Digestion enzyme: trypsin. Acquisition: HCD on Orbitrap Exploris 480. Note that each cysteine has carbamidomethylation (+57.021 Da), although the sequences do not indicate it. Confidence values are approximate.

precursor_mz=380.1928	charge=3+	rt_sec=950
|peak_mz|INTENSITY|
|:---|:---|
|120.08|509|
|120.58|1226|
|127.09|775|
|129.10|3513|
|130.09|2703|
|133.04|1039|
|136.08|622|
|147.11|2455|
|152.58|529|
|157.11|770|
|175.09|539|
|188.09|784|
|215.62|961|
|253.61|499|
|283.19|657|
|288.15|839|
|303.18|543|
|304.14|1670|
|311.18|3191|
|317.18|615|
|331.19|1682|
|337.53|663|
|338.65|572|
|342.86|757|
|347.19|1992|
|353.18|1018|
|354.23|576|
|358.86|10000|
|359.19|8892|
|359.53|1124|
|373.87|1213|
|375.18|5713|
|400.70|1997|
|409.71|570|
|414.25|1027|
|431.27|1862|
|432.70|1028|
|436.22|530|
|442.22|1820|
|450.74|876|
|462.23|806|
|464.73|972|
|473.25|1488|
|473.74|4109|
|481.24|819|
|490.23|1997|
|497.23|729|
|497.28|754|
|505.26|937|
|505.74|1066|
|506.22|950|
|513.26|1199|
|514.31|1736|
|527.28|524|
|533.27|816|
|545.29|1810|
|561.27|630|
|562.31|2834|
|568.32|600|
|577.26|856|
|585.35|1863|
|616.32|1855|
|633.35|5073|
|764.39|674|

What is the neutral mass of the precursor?
The calculation (m/z − 1.00728) × 3 returns 1137.557 Da.

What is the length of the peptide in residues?
Peptide length = 9 residues.

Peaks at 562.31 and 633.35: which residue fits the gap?
Gap of 71.04 observed, consistent with residue mass 71.04 for alanine (A).

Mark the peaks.
147.11 is y(1) +K, 431.27 is y(3) +RQ, 562.31 is y(4) +M, 633.35 is y(5) +A, 317.18 is y(5) 2+, 764.39 is y(6) +M, 304.14 is b(2) +RM[Oxidation], 152.58 is b(2) 2+, 375.18 is b(3) +A, 188.09 is b(3) 2+, 506.22 is b(4) +M, 253.61 is b(4) 2+, 577.26 is b(5) +A, 432.70 is b(7) 2+ +MR, 129.10 is y(1)-H2O, 130.09 is y(1)-NH3, 545.29 is y(4)-NH3, 616.32 is y(5)-NH3, 409.71 is y(7)-NH3 2+, 311.18 is b(3)-CH4SO, 442.22 is b(4)-CH4SO, 513.26 is b(5)-CH4SO, 347.19 is a(3), 358.86 is p-CH4SO 3+, 359.19 is internal-AMR, 490.23 is internal-MAMR

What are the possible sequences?
RM[Oxidation]AMAMRQK
Probability correct: 0.98

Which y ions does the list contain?
y1, y3, y4, y5 and y6.

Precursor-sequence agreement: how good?
theoretical_mz=380.1929; error=-0.3 ppm.

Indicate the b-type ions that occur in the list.
b2, b3, b4, b5 and b7.

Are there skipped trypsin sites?
Uncut after R1 and R7; total 2.